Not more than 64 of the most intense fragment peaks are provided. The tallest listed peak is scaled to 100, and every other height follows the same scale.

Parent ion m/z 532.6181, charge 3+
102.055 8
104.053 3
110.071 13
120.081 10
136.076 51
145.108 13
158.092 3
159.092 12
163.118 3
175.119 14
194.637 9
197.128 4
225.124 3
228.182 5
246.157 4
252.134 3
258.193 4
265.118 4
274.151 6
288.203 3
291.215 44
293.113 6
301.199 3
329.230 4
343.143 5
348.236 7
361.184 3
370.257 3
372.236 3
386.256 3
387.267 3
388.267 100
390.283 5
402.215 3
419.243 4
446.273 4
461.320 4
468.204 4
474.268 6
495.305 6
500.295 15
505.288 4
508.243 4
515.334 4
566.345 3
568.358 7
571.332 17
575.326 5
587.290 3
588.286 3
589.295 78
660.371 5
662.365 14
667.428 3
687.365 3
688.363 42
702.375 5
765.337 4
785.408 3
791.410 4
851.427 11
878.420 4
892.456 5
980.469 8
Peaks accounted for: 291.215 [y1], 388.267 [y2], 194.637 [y2^2], 274.151 [b1], 361.184 [b2], 474.268 [b3], 589.295 [b4], 688.363 [b5], 851.427 [b6], 980.469 [b7], 370.257 [y2-H2O], 246.157 [a1], 446.273 [a3], 660.371 [a5], 265.118 [int YE-CO], 293.113 [int YE], 102.055 [imm(E)], 136.076 [imm(Y)], 145.108 [intact tag]
Possible identities:
1. [iTRAQ4plex]-ESLDVYELDPK[iTRAQ4plex]	almost certain, 99%
Chemical formula: C66[13C]6H114N14[15N]2O24
Monoisotopic mass: 1594.8334 Da
Precursor error: -0.6 ppm
Intensity explained: 63%
Cleavages seen: 9 of 10
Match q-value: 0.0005
Species: Mus musculus
Neutral mass: 1594.832 Da

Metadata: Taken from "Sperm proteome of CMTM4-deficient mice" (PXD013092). The specimen is from Mus musculus. The sample: material: sperm; itraq mix: Cmtm4 knockout and wild type. Digestion was done with trypsin. Mass spectrometer used: Q Exactive.